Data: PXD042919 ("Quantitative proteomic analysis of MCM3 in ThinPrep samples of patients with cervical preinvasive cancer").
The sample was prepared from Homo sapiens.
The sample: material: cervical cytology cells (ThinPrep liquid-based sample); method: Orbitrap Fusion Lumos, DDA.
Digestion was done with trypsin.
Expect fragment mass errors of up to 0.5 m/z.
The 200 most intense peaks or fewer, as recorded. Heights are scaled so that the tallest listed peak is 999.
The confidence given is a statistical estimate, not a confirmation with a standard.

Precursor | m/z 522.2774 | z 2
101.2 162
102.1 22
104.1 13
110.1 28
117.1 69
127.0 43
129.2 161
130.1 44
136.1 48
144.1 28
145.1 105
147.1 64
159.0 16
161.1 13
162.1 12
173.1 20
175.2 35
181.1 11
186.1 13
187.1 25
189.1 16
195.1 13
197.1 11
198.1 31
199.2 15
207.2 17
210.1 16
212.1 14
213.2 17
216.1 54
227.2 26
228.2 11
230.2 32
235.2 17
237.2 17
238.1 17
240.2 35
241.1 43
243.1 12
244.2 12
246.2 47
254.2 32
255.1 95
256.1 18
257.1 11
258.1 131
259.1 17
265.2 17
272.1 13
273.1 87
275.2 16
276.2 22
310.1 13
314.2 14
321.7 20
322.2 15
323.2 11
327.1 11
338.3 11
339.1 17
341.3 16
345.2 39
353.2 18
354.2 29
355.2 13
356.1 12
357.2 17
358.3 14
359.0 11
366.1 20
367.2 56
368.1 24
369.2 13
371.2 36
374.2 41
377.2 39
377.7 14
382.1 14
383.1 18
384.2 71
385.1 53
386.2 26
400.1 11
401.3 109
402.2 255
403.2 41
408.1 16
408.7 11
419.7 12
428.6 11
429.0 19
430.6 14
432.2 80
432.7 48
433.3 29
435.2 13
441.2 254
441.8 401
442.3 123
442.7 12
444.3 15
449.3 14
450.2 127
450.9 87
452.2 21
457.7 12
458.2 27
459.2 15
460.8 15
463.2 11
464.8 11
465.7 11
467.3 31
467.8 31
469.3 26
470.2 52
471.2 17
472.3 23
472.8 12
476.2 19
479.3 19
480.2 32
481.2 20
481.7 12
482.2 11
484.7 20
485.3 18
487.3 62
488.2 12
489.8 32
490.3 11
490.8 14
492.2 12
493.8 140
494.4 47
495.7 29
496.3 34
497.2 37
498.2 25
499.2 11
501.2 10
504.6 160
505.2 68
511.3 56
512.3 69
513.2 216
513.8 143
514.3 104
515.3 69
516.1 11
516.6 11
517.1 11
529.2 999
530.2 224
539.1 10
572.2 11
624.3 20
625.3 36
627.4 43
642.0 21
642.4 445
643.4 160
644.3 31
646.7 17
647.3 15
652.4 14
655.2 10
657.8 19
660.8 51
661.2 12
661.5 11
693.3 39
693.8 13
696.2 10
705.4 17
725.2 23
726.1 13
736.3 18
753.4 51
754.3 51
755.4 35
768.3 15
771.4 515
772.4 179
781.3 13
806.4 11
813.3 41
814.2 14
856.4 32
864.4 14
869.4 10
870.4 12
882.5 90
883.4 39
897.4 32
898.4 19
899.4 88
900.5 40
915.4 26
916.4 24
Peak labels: y1 147.1, y2 276.2, y3 432.2, y4 529.2, y5 642.4, y6 771.4, y7 899.4, y7^2 450.2, y8^2 493.8, b2 145.1, b3 273.1, b4 402.2, b8 897.4, y1-18 129.2, y2-18 258.1, y4-18 511.3, y4-17 512.3, y5-17 625.3, y6-18 753.4, y7-17 882.5, b2-18 127.0, b3-18 255.1, b4-18 384.2, a2 117.1, p-18^2 513.2, b4+i 403.2, y4+i 530.2, y5+i 643.4, y6+i 772.4, y7-17+i 883.4, b8+i 898.4, y7+i 900.5
Putative peptide: GSQELPREK - 99%
Mods: none | Calculated monoisotopic mass: 1042.5407 Da | Precursor mass error: -0.5 ppm | Explained intensity: 49% | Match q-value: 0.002 | Cleavage: one end was not made by the enzyme | Order not fixed by the main ion series: none